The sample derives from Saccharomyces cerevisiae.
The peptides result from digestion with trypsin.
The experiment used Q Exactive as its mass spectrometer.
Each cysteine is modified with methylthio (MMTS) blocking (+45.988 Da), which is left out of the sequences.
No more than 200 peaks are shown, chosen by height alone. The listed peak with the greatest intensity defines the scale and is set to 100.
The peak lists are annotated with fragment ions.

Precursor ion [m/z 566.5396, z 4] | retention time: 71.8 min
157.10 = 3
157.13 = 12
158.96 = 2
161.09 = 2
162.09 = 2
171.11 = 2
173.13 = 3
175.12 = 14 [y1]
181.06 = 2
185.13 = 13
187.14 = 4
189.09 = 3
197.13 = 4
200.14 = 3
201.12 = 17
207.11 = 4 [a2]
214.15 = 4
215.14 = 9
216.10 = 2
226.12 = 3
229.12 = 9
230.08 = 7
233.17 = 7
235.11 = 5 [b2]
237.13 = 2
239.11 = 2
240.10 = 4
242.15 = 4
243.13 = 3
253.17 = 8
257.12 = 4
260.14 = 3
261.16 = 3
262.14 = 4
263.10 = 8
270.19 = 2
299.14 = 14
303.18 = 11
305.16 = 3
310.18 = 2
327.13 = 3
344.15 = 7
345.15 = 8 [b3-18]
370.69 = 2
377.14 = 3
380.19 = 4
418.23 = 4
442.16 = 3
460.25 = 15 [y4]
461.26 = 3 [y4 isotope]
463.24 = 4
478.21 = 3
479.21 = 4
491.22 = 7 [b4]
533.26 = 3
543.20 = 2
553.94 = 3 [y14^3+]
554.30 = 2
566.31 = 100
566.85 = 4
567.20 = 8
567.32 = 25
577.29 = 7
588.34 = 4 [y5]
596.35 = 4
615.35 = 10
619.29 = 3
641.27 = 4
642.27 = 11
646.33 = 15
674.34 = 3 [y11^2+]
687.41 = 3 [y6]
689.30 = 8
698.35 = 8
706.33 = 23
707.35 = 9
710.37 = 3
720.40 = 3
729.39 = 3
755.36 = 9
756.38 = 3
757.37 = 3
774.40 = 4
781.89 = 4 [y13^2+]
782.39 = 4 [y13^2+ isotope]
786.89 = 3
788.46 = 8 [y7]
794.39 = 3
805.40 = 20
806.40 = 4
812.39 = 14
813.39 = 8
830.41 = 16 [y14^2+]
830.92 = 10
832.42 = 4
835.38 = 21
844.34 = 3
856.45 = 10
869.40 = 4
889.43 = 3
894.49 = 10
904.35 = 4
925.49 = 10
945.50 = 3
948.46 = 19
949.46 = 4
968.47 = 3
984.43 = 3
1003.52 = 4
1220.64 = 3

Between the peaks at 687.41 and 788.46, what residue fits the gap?
The match is threonine (T): gap 101.05, residue mass 101.05.

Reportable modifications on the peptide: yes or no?
No.

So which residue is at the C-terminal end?
It is arginine (R).

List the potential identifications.
* FSQQIPSQQYMHTVKPTSR, confident, 99%

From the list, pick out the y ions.
y1, y4, y5, y6, y7, y11, y13 and y14.

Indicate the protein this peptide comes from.
Protein PAM1 (PAM1, P37304), residues 602 to 620.

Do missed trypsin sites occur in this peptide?
No missed sites.

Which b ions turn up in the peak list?
b2 and b4.